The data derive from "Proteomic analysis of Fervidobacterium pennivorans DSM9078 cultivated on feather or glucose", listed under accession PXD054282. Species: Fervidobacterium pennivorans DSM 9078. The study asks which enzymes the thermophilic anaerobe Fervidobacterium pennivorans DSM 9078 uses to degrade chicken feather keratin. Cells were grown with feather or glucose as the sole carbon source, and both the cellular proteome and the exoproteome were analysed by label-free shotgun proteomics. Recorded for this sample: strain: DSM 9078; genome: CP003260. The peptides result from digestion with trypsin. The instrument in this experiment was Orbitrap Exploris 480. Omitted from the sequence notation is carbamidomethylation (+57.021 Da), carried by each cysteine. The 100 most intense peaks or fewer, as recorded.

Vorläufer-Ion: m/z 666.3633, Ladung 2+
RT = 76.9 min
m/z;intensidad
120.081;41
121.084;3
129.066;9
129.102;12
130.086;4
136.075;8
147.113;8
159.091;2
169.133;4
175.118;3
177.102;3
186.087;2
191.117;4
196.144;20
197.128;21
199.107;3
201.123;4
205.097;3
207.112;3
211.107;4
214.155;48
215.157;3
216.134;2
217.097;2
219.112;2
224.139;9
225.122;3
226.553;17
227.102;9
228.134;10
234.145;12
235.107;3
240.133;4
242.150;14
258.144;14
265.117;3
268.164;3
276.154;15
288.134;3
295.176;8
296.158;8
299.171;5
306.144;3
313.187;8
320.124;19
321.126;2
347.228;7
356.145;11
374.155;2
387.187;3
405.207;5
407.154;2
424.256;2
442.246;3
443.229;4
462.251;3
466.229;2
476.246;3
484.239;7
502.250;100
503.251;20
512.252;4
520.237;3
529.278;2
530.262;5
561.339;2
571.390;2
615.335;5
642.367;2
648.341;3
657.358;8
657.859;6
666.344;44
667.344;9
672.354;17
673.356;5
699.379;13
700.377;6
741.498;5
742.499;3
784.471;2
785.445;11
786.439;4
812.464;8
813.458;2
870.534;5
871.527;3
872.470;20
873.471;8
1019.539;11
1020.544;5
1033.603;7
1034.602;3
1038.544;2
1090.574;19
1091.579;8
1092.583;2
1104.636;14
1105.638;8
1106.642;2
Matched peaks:
m/z 147.11: y1
m/z 276.15: y2
m/z 502.25: y4
m/z 615.34: y5
m/z 672.35: y6
m/z 785.45: y7
m/z 872.47: y8
m/z 1019.54: y9
m/z 1090.57: y10
m/z 242.15: b2
m/z 313.19: b3
m/z 129.10: y1-18
m/z 130.09: y1-17
m/z 258.14: y2-18
m/z 387.19: y3-18
m/z 484.24: y4-18
m/z 224.14: b2-18
m/z 225.12: b2-17
m/z 295.18: b3-18
m/z 296.16: b3-17
m/z 442.25: b4-18
m/z 443.23: b4-17
m/z 529.28: b5-18
m/z 530.26: b5-17
m/z 699.38: b7-18
m/z 812.46: b8-18
m/z 214.16: a2
m/z 657.36: precursor-18(2+)
m/z 191.12: int AF-28
m/z 199.11: int PE-28
m/z 201.12: int SL
m/z 207.11: int FS-28
m/z 217.10: int FS-18
m/z 219.11: int AF
m/z 227.10: int PE
m/z 235.11: int FS
m/z 268.16: int GIP
m/z 288.13: int AFS-18
m/z 306.14: int AFS
m/z 356.15: int PEE
m/z 120.08: imm(F)
m/z 121.08: imm(F)+i
m/z 215.16: a2+i
m/z 503.25: y4+i
m/z 657.86: precursor-18(2+)+i
m/z 673.36: y6+i
m/z 700.38: b7-18+i
m/z 873.47: y8+i
m/z 1020.54: y9+i
m/z 1091.58: y10+i
m/z 1092.58: y10+2i
Top hit: QIAFSLGIPEEK
Confidence in the match: secure
Modified residues: none; Formula: C61H98N14O19; Monoisotopic mass: 1330.7133 Da; Precursor error: -0.9 ppm; Bonds covered: 9 of 11; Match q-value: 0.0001; Protein match: Formate--tetrahydrofolate ligase (fhs, H9UD42); Location: 18-29; Protein's organism: Fervidobacterium pennivorans; Stretches of unproven order: Q1-I2, P9-E10
Probably co-isolated: VQAYEGIVIAIR (2+, m/z 666.39): y1 175.12, b2 228.13, b3 299.17, y5 571.39, y7 741.50, y8 870.53, y9 1033.60, y10 1104.64